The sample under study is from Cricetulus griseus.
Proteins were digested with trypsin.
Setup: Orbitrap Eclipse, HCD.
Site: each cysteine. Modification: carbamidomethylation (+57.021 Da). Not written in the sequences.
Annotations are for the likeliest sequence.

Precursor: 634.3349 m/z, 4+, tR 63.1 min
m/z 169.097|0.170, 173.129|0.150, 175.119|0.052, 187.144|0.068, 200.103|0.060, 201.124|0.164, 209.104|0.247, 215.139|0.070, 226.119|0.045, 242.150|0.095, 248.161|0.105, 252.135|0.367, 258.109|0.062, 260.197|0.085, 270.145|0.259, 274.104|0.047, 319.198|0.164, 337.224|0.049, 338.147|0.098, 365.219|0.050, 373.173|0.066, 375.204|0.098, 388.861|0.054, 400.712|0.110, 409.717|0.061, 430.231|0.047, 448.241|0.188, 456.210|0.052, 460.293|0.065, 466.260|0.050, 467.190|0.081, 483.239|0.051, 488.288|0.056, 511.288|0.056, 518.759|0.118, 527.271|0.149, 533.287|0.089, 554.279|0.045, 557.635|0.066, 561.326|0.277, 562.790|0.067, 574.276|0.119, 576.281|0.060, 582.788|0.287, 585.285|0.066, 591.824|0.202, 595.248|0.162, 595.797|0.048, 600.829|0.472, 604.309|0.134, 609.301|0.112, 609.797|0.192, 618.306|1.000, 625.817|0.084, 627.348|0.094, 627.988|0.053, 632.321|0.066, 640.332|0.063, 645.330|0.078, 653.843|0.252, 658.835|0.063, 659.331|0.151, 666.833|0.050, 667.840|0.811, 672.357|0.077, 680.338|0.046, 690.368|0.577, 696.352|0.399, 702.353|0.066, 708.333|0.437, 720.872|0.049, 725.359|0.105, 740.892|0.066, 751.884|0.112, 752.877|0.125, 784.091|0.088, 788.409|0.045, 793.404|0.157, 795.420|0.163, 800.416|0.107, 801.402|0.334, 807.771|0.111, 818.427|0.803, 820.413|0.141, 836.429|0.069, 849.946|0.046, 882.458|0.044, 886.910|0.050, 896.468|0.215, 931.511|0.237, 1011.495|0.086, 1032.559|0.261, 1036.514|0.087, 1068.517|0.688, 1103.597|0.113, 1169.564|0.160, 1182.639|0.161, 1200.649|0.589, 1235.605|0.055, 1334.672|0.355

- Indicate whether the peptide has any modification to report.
  Negative.

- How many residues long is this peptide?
  Its length is 23 residues.

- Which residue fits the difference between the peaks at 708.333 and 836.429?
  The match is lysine (K): gap 128.096, residue mass 128.095.

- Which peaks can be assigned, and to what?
  y2 248.161, y3 319.198, y4 448.241, y5 561.326, y6 690.368, y7 818.427, y7++ 409.717, y8 931.511, y8++ 466.260, y9 1032.559, y10 1103.597, y11 1200.649, y11++ 600.829, y16++ 849.946, b2 209.104, b3 338.147, b4 467.190, b5 595.248, b6 708.333, b7 836.429, b8++ 483.239, b9 1036.514, b9++ 518.759, b10++ 582.788, b10+++ 388.861, b11 1235.605, b11++ 618.306, b12 1334.672, b12++ 667.840, b14++ 751.884, y4-H2O 430.231, y6-H2O 672.357, y7-H2O 800.416, y7-NH3 801.402, y7-H2O++ 400.712, y11-H2O 1182.639, y11-H2O++ 591.824, b10-NH3++ 574.276, b11-H2O++ 609.301, b11-NH3++ 609.797, b12-H2O++ 658.835, b12-NH3++ 659.331, b15-H2O++ 793.404, a6 680.338, internal-PA 169.097, internal-TL-CO 187.144, internal-AQ 200.103, internal-TL 215.139, internal-QL 242.150, internal-PAT-H2O 252.135, internal-EQ 258.109, internal-PAT 270.145, internal-PATLQ 511.288, internal-PATLQE 640.332

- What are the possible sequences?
  AHEEQLKEAQAVPATLQELEATK - secure
Likely also present: VTGDTVYNMLR, 2+, precursor 634.82. Ions: y1 175.119, b2 201.124, b4 373.173, y4 533.287, y5 696.352, y6 795.420, y7 896.468, y8 1011.495, y9 1068.517, y10 1169.564